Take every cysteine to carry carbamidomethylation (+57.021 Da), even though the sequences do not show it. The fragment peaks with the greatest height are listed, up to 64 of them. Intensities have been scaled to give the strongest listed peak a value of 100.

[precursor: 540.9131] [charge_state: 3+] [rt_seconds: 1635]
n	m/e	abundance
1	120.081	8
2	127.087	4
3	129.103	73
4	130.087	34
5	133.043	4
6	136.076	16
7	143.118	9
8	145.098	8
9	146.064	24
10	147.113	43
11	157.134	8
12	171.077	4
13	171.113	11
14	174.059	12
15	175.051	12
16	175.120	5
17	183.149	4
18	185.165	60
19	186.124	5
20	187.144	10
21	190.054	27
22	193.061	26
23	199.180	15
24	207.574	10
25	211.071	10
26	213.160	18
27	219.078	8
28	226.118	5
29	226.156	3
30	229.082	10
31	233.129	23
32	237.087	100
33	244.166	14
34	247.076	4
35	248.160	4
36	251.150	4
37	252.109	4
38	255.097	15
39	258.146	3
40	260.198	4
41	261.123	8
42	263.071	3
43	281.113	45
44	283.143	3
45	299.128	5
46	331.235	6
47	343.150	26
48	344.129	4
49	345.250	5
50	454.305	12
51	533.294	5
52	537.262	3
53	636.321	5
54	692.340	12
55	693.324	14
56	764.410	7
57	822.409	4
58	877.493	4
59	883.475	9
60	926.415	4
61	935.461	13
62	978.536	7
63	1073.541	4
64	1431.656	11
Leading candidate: [+42.0106]-M[+15.9949]DMLHNKCSDAIK (about even) or [+42.0106]-MDM[+15.9949]LHNKCSDAIK (about even)
Localization is not certain.
Source protein: Putative uncharacterized protein YLR053C (YLR053C, Q12026)
Residues: 1-13
Protein's organism: Saccharomyces cerevisiae
Precursor neutral mass: 1619.717 Da
Ions assigned, taking the likeliest candidate: {"y1-H2O": 129.10, "y1": 147.11, "y1-NH3": 130.09, "b1": 190.05, "y6": 693.32, "y8": 935.46, "y3": 331.24, "y5": 533.29, "y2": 260.20, "imm(C(cam))": 133.04, "y5-H2O++": 258.15}

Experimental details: Organism of origin: Saccharomyces cerevisiae. The study characterizes NRS1 (YLR053c), a nitrogen-regulated microprotein that activates G1/S transcription in budding yeast. Anti-MYC immunoprecipitation followed by mass spectrometry compared an endogenously tagged Nrs1-13MYC strain with an untagged control strain to identify Nrs1 interaction partners. Freezer-mill lysis, anti-MYC immunoprecipitation on protein G Sepharose, SDS-PAGE whole-lane excision, in-gel trypsin digestion; C18 nanoLC (56-min gradient) on Q Exactive HF, top-15 data-dependent HCD. Conditions of this sample: strain: S288C (BY4741); material: cells; extract: anti-MYC immunoprecipitate. Proteolysis was carried out with trypsin. Instrument: Q Exactive HF.